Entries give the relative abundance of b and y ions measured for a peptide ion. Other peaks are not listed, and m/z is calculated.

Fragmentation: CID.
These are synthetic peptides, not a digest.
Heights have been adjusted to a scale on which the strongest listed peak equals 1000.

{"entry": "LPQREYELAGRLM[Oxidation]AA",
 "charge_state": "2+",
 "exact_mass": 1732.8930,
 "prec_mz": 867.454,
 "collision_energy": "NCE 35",
 "peaks": [[308.127, 36, "y3"], [339.203, 58, "b3"], [353.189, 26, "y7++"], [409.731, 11, "y8++"], [421.212, 25, "y4"], [474.253, 14, "y9++"], [495.304, 204, "b4"], [515.272, 16, "b8++"], [550.790, 43, "b9++"], [577.313, 77, "y5"], [579.301, 46, "b10++"], [624.346, 277, "b5"], [634.334, 174, "y6"], [657.352, 618, "b11++"], [698.356, 270, "y12++"], [705.371, 293, "y7"], [713.894, 56, "b12++"], [762.385, 335, "y13++"], [787.410, 306, "b6"], [787.411, 306, "b13++"], [810.912, 275, "y14++"], [818.455, 1000, "y8"], [822.930, 322, "b14++"], [916.452, 992, "b7"], [947.498, 79, "y9"], [1029.536, 264, "b8"], [1100.573, 250, "b9"], [1110.561, 212, "y10"], [1157.595, 154, "b10"], [1239.604, 133, "y11"], [1313.696, 28, "b11"], [1395.705, 16, "y12"]]}

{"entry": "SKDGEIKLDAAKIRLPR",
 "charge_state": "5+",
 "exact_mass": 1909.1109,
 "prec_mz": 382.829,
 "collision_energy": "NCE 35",
 "peaks": [[136.589, 2, "y2++"], [175.119, 13, "y1"], [181.124, 8, "y4+++"], [193.132, 2, "y3++"], [194.595, 2, "b4++"], [216.134, 41, "b2"], [218.818, 3, "y5+++"], [259.116, 8, "b5++"], [261.517, 12, "y6+++"], [271.182, 9, "y4++"], [272.172, 21, "y2"], [285.196, 33, "y7+++"], [291.168, 2, "b8+++"], [308.875, 1000, "y8+++"], [315.658, 1, "b6++"], [327.724, 144, "y5++"], [331.161, 52, "b3"], [347.217, 17, "y9+++"], [353.189, 8, "b10+++"], [376.868, 19, "b11+++"], [385.256, 24, "y3"], [388.183, 5, "b4"], [391.772, 246, "y6++"], [419.566, 1, "b12+++"], [427.610, 492, "y11+++"], [436.248, 9, "b8++"], [462.809, 125, "y8++"], [465.305, 215, "y12+++"], [493.761, 241, "b9++"], [508.319, 30, "y13+++"], [509.295, 6, "b14+++"], [517.225, 129, "b5"], [520.322, 114, "y9++"], [527.326, 86, "y14+++"], [529.280, 19, "b10++"], [541.357, 9, "y4"], [564.798, 6, "b11++"], [565.669, 25, "y15+++"], [576.864, 159, "y10++"], [579.340, 4, "b16+++"], [608.367, 2, "y16+++"], [630.309, 32, "b6"], [640.912, 15, "y11++"], [654.441, 1, "y5"], [685.388, 1, "b13++"], [758.404, 6, "b7"], [782.536, 1, "y6"], [819.981, 1, "b15++"], [853.573, 1, "y7"], [871.488, 1, "b8"], [912.047, 1, "y16++"], [986.515, 1, "b9"], [1057.552, 1, "b10"]]}

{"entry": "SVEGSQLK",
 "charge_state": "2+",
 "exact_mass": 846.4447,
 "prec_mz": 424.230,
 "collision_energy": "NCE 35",
 "peaks": [[147.113, 12, "y1"], [187.108, 281, "b2"], [238.147, 1, "y4++"], [260.197, 12, "y2"], [316.150, 60, "b3"], [331.179, 32, "y6++"], [373.172, 10, "b4"], [380.714, 9, "y7++"], [388.255, 8, "y3"], [460.204, 5, "b5"], [475.287, 20, "y4"], [532.309, 176, "y5"], [588.262, 6, "b6"], [661.352, 1000, "y6"], [701.346, 18, "b7"], [760.420, 1, "y7"]]}

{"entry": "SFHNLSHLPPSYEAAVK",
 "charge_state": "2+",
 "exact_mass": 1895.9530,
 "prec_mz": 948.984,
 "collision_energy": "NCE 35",
 "peaks": [[317.218, 5, "y3"], [372.167, 17, "b3"], [388.255, 26, "y4"], [481.253, 2, "y9++"], [486.210, 44, "b4"], [517.264, 18, "b9++"], [517.298, 18, "y5"], [537.795, 4, "y10++"], [599.294, 82, "b5"], [606.325, 1, "y11++"], [609.307, 4, "b11++"], [680.361, 16, "y6"], [686.326, 65, "b6"], [690.838, 11, "b12++"], [706.383, 3, "y13++"], [755.360, 56, "b13++"], [763.404, 21, "y14++"], [767.393, 33, "y7"], [790.878, 171, "b14++"], [823.385, 164, "b7"], [826.397, 414, "b15++"], [831.934, 211, "y15++"], [864.446, 66, "y8"], [875.931, 328, "b16++"], [905.468, 20, "y16++"], [936.469, 771, "b8"], [961.499, 1000, "y9"], [1033.521, 29, "b9"], [1074.583, 159, "y10"], [1130.574, 3, "b10"], [1211.642, 143, "y11"], [1217.606, 8, "b11"], [1298.674, 152, "y12"], [1380.670, 15, "b12"], [1411.758, 43, "y13"], [1509.712, 40, "b13"], [1525.801, 39, "y14"], [1580.749, 20, "b14"], [1651.786, 27, "b15"], [1662.860, 2, "y15"], [1750.855, 14, "b16"]]}

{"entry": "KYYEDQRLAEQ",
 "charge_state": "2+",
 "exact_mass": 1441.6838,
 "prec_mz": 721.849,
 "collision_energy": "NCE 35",
 "peaks": [[276.119, 38, "y2"], [292.166, 91, "b2"], [347.156, 22, "y3"], [414.182, 11, "b6++"], [430.217, 8, "y7++"], [455.229, 48, "b3"], [460.240, 23, "y4"], [492.233, 38, "b7++"], [548.775, 50, "b8++"], [576.270, 61, "y9++"], [584.271, 328, "b4"], [584.293, 328, "b9++"], [616.341, 168, "y5"], [648.815, 786, "b10++"], [657.802, 415, "y10++"], [699.298, 1000, "b5"], [744.400, 965, "y6"], [827.357, 48, "b6"], [859.427, 330, "y7"], [983.458, 109, "b7"], [988.469, 311, "y8"], [1096.542, 104, "b8"], [1151.533, 711, "y9"], [1167.579, 198, "b9"], [1296.622, 173, "b10"], [1314.596, 502, "y10"]]}